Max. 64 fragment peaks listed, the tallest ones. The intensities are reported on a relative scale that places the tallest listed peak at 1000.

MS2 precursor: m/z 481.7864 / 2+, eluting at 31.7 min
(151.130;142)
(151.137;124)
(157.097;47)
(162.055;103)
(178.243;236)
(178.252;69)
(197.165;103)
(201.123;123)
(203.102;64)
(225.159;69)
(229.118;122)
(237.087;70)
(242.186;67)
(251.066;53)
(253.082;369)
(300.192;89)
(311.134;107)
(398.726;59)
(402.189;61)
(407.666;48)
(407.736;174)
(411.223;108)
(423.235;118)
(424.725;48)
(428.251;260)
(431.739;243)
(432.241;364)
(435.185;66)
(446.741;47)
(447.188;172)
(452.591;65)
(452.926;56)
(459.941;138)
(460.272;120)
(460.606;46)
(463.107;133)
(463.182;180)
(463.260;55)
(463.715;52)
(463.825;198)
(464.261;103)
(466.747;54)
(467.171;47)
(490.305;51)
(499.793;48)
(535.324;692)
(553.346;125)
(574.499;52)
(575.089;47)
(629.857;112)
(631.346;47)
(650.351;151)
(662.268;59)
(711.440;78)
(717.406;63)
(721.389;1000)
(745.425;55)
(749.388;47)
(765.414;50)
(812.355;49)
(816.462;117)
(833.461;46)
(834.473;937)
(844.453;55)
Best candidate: KIADFGLAK
Certainty: 75%
Other contenders: KLADFGLAK 25%
Fragment assignments (top candidate): 201.12: y2-NH3, 225.16: b2-NH3, 242.19: b2, 411.22: b4-NH3, 428.25: b4, 535.32: y5, 650.35: y6, 721.39: y7, 745.43: b7, 816.46: b8, 834.47: y8

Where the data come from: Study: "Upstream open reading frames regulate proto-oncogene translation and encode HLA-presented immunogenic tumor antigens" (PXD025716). Material from Homo sapiens was analysed. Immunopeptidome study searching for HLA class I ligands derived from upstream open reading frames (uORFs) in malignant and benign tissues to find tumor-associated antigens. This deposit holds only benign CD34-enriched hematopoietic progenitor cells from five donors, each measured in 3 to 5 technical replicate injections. A protease was not used on the sample before the peptides were measured. For these spectra the fragmentation method was CID.